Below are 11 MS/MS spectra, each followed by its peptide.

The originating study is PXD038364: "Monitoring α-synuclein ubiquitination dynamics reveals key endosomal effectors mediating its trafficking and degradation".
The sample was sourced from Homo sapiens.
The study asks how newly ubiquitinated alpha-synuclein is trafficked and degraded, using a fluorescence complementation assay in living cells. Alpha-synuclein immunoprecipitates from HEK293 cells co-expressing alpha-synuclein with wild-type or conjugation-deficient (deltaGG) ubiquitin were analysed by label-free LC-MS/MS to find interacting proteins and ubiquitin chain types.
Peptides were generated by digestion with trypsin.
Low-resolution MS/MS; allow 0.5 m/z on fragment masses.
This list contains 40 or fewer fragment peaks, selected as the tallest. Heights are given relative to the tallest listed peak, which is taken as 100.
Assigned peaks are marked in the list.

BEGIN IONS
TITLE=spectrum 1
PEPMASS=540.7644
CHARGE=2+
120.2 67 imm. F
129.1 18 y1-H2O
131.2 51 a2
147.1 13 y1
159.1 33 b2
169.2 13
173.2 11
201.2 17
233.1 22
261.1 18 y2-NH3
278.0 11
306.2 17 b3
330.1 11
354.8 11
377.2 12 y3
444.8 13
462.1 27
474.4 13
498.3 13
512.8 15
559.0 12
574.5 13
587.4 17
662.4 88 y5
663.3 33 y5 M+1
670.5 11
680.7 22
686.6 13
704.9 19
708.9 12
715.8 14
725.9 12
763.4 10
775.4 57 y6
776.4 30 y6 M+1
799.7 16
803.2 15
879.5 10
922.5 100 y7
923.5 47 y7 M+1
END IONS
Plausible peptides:
1) SAFLC[+125.0477]GVMK [90%]

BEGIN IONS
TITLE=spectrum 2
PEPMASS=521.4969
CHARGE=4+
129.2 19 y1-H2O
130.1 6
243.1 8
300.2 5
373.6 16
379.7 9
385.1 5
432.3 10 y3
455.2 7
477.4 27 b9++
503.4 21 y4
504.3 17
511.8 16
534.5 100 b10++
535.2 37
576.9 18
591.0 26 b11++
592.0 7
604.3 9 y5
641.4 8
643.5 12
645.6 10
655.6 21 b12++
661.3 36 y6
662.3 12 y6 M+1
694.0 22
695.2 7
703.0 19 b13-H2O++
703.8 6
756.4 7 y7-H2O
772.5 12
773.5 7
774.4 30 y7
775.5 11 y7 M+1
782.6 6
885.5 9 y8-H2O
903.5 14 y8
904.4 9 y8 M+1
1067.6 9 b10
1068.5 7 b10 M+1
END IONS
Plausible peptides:
1) TGVHHYSGNNIELGTAC[+125.0477]GK [90%]

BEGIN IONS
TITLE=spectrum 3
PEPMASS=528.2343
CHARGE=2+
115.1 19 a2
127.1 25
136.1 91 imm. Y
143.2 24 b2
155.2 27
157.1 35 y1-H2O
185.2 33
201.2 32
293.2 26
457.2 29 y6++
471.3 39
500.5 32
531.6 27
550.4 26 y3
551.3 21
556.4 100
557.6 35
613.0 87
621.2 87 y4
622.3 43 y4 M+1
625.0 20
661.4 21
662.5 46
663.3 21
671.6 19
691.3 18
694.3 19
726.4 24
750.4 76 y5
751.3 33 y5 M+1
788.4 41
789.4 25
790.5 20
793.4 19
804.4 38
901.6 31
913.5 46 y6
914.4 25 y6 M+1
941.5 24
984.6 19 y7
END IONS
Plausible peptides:
1) AAYEAFC[+125.0477]R [90%]

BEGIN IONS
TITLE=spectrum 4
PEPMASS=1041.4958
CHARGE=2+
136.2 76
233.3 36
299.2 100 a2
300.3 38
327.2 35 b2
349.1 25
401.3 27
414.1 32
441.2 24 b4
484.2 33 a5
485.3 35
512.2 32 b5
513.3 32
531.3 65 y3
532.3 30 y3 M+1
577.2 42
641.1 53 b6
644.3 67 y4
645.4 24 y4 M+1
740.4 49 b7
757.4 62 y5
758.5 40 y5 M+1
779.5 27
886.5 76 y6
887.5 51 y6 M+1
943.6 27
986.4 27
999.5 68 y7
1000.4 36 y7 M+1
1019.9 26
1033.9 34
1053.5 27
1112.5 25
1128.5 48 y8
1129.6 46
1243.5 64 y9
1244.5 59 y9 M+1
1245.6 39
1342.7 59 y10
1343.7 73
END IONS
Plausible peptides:
1) YYGGAEVVDEIELLC[+125.0477]QR [90%]

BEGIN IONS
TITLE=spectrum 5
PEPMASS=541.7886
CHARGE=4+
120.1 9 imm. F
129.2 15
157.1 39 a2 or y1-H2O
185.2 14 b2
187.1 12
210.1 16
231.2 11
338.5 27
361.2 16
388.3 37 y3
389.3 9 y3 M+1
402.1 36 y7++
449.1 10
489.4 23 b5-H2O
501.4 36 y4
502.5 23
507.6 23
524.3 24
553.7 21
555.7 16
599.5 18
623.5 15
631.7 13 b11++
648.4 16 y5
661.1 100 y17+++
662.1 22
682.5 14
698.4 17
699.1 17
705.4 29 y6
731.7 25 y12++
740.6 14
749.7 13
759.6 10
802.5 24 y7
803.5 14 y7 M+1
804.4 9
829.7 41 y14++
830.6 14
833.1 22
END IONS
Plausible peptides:
1) ALGKHPVSC[+125.0477]KDTPGFIVNR [90%]

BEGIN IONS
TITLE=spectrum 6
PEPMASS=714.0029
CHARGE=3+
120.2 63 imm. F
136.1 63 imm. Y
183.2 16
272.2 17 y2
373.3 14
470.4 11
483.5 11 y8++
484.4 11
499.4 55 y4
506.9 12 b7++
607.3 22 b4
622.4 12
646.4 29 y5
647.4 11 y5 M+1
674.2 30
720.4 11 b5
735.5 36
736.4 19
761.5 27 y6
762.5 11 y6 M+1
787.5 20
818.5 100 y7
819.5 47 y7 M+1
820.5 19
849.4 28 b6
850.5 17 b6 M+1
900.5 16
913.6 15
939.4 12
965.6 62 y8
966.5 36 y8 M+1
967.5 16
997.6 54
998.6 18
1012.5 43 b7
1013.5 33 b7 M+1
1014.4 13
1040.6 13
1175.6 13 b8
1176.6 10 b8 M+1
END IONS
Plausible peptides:
1) IC[+125.0477]HQIEYYFGDFNLPR [90%]

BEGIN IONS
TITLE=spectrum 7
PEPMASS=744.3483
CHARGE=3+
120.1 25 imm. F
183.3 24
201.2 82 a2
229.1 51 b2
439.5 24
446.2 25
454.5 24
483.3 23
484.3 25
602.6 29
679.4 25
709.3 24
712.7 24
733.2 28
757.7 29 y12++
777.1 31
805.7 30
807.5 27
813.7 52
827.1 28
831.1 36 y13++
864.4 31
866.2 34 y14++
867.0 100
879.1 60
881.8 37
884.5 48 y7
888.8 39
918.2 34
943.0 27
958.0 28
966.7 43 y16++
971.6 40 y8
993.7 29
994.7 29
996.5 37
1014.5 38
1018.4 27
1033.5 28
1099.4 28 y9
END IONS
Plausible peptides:
1) DLATVAFC[+125.0477]DAQSTQEIHEK [90%]

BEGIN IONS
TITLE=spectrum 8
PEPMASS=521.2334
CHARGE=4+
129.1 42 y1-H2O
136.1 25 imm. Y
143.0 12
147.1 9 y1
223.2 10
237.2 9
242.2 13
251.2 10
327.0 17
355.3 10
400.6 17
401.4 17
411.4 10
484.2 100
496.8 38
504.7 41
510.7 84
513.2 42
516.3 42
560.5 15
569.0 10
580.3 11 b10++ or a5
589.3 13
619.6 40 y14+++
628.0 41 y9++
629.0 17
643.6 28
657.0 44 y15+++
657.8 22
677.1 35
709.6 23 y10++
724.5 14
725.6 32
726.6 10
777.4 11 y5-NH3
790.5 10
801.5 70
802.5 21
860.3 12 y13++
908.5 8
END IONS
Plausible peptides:
1) IIHEDGYSEDEC[+125.0477]KQYK [90%]

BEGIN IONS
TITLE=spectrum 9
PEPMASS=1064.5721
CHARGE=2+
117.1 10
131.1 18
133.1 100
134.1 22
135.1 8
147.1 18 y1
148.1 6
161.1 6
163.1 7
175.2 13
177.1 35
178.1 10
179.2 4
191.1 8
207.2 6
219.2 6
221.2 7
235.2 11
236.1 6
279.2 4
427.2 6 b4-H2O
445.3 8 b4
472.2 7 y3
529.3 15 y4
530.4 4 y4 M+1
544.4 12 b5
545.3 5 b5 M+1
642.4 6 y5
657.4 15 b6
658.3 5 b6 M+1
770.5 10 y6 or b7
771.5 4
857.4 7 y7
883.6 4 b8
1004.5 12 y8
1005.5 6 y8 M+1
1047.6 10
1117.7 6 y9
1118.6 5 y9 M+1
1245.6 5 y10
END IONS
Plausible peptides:
1) DVTEVLILQLFSQIGPC[+125.0477]K [90%]

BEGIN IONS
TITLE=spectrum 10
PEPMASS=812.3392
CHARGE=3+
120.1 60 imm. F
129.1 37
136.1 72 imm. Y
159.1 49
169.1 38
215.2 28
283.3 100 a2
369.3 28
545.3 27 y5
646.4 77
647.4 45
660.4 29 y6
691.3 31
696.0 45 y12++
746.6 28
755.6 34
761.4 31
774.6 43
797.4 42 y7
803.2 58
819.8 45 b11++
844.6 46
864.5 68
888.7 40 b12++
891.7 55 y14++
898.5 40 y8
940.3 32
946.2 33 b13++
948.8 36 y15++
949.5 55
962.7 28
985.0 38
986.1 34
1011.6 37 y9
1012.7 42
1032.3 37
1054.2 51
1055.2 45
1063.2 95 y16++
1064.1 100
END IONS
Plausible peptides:
1) FYC[+125.0477]DYC[+125.0477]DTYLTHDSPSVR [90%]

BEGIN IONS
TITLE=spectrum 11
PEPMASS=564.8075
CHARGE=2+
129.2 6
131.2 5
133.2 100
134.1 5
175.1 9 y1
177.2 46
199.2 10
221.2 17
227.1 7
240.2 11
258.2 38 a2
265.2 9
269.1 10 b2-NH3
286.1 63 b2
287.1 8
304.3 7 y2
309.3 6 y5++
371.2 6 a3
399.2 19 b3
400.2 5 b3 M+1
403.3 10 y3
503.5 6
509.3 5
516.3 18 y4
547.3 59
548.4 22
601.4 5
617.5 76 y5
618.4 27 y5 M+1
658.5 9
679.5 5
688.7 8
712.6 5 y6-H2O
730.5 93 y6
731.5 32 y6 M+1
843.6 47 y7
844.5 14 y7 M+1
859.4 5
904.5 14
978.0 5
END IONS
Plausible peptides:
1) GC[+125.0477]ILTLVER [90%]